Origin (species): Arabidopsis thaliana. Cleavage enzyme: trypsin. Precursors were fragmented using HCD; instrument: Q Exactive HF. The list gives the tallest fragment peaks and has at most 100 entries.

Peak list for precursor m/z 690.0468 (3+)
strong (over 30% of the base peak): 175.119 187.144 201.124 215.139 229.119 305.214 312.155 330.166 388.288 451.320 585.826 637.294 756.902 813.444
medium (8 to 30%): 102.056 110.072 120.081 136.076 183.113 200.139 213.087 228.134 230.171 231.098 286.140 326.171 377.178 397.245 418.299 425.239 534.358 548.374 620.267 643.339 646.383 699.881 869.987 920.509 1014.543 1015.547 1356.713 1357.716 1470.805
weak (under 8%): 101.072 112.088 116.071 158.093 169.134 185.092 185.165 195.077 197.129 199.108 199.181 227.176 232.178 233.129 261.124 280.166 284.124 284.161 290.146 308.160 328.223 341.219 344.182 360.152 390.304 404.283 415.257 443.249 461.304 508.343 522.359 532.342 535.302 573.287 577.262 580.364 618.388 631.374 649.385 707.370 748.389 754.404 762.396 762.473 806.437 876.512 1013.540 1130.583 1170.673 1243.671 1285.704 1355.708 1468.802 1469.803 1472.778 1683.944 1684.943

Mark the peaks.
y1+ at 175.119; y2+ at 290.146; y3+ at 377.178; y5+ at 637.294; y6++ at 535.302; y7++ at 585.826; y8++ at 643.339; y9++ at 699.881; y10++ at 756.902; y11++ at 813.444; y12++ at 869.987; y13++ at 920.509; b2+ at 229.119; b3+ at 330.166; b4+ at 443.249; y1-NH3+ at 158.093; y3-NH3+ at 360.152; y5-NH3+ at 620.267; y10-NH3++ at 748.389; b3-H2O+ at 312.155; b4-H2O+ at 425.239; a2+ at 201.124; a4+ at 415.257; internal-TL-CO at 187.144; internal-TL-H2O at 197.129; internal-LL-CO at 199.181; internal-LN-CO at 200.139; internal-ET-H2O at 213.087; internal-TL at 215.139; internal-LL at 227.176; internal-LN at 228.134; internal-ET at 231.098; internal-PY-CO at 233.129; internal-PY at 261.124; internal-ETL-H2O at 326.171; internal-TLL at 328.223; internal-LLN at 341.219; internal-ETL at 344.182; internal-TK[TMTpro] at 534.358; internal-DTK[TMTpro]-H2O at 631.374; internal-DTK[TMTpro] at 649.385; internal-LDTK[TMTpro] at 762.473; imm. E at 102.056; imm. R-NH3 at 112.088; imm. Y at 136.076; whole tag at 305.214

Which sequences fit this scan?
VETLLNLDTK[TMTpro]PYSDR - high, 99%

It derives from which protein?
Glutamine synthetase, chloroplastic/mitochondrial (GLN2, Q43127), residues 62 to 76 (not unique: other genes encoding it, 2).

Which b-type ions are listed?
b2, b3 and b4.

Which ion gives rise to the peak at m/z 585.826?
The peak at m/z 585.826 belongs to y7++, i.e. the last 7 residues (TKPYSDR), charge 2+.